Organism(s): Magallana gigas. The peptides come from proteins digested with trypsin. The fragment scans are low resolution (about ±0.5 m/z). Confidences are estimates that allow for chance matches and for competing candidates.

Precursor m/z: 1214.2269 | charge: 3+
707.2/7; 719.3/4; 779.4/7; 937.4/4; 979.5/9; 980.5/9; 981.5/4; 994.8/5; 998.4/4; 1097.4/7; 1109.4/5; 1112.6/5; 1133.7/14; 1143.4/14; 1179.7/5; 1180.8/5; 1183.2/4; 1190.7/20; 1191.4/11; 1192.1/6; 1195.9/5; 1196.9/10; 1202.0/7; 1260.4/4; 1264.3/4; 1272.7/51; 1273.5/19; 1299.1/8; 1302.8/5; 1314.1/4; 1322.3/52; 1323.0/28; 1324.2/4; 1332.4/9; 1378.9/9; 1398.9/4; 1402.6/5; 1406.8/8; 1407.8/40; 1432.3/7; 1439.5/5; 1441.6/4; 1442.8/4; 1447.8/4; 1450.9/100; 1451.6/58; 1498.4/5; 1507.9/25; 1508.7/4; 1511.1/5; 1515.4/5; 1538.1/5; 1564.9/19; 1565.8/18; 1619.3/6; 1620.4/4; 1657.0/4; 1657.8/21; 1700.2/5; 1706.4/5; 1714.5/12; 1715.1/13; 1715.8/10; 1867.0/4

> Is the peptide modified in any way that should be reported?
Affirmative: carbamidomethylation on C29.

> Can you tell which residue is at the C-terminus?
Lysine, i.e. K.

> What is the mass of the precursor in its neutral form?
3639.659 Da, calculated as (m/z − 1.00728) × 3.

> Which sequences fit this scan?
NVNGQDISGIVYDNYDDVEKFFESINFNC[Carbamidomethyl]PK, probability 99%

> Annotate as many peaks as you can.
- 779.4: y6
- 937.4: y15++
- 979.5: y8
- 998.4: b10
- 1097.4: b11
- 1133.7: y18++
- 1143.4: y29+++
- 1190.7: y19++
- 1272.7: y20++
- 1322.3: y21++
- 1378.9: y22++
- 1402.6: y11
- 1450.9: y24++
- 1564.9: y26++
- 1619.3: b28++
- 1714.5: y29++

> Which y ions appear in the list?
y6, y8, y11, y15, y18, y19, y20, y21, y22, y24, y26 and y29.

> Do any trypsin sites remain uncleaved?
1 missed, following K20.